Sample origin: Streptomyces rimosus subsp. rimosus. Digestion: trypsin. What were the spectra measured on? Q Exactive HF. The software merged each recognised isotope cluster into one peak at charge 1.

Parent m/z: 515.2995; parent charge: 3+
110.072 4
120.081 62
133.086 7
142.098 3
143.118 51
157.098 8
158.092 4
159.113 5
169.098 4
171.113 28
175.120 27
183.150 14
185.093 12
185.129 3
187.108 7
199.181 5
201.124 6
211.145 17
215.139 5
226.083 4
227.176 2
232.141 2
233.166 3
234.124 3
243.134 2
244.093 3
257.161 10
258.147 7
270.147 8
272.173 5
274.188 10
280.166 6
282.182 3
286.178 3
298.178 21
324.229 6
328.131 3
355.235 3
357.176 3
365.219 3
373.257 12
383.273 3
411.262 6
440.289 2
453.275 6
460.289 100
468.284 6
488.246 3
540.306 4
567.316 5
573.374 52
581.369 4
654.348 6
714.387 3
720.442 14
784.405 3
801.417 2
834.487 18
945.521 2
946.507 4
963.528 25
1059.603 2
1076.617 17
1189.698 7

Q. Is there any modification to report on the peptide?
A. No modification to report.

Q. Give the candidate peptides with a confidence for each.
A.
#1 AVSPLIENFLSVVR, firm, 99%

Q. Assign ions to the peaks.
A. 120.081 imm F, 143.118 a2, 157.098 int(SP-CO), 158.092 y1-NH3, 159.113 int(VS-CO), 169.098 int(VS-H2O), 171.113 b2, 175.120 y1, 183.150 int(PL-CO), 185.093 int(SP), 187.108 int(VS), 199.181 int(LI-CO), 201.124 int(LS), 211.145 int(PL), 215.139 int(IE-CO), 226.083 int(EN-H2O), 227.176 int(LI), 243.134 int(IE), 244.093 int(EN), 257.161 y2-NH3, 258.147 b3, 274.188 y2, 280.166 int(SPL-H2O), 286.178 int(SVV), 298.178 int(SPL), 324.229 int(PLI), 357.176 int(IEN), 373.257 y3, 411.262 int(SPLI), 440.289 a5, 453.275 int(PLIE), 460.289 y4, 468.284 b5, 567.316 int(PLIEN), 573.374 y5, 581.369 b6, 714.387 int(PLIENF), 720.442 y6, 834.487 y7, 945.521 y8-H2O, 946.507 y8-NH3, 963.528 y8, 1076.617 y9, 1189.698 y10

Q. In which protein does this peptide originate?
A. Small ribosomal subunit protein bS6 (rpsF, A0ABY3Z2J7), residues 18 to 31.

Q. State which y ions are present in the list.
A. y1, y2, y3, y4, y5, y6, y7, y8, y9 and y10.

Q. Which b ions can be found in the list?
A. b2, b3, b5 and b6.